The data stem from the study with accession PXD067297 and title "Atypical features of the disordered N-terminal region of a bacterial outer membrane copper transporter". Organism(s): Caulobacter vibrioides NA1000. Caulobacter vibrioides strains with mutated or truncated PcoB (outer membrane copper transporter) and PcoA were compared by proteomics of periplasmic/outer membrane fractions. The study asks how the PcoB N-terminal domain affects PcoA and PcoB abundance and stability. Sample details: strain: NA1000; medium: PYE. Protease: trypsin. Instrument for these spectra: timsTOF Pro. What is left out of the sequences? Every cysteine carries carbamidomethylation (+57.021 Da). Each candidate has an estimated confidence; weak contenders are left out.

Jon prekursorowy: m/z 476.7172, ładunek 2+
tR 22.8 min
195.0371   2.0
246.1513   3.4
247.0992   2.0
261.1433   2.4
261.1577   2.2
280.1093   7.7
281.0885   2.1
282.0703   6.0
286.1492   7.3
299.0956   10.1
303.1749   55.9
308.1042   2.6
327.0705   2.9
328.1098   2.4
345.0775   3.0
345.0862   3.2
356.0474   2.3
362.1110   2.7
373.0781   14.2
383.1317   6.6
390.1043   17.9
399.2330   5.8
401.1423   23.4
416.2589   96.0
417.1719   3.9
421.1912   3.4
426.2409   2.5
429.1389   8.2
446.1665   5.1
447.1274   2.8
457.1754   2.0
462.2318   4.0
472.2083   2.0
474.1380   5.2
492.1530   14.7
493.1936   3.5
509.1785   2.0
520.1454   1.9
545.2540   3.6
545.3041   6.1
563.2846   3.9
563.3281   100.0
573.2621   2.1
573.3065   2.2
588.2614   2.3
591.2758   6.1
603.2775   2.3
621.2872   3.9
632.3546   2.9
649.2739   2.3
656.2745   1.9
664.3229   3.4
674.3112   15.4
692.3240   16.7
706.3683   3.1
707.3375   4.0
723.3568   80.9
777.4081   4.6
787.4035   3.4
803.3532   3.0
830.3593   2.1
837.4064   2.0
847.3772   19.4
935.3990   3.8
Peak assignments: y2 246.1513, y3 303.1749, y4 416.2589, y5 563.3281, y6 723.3568, y7 837.4064, b3 390.1043, y3-NH3 286.1492, y4-NH3 399.2330, b3-NH3 373.0781, b4-NH3 520.1454, a3 362.1110, int FI 261.1577, int CF-CO 280.1093, int CF 308.1042
Putative IDs:
#1 DNCFIGAR (confidence 99%)
Formula: C39H61N13O13S | Calculated monoisotopic mass: 951.4233 Da | Backbone bonds with an ion: 6 of 7 | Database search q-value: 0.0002 | Observed mass: 951.420 Da | Peptide ends: one end was not made by the enzyme | Residues whose order the peaks leave open: A7-R8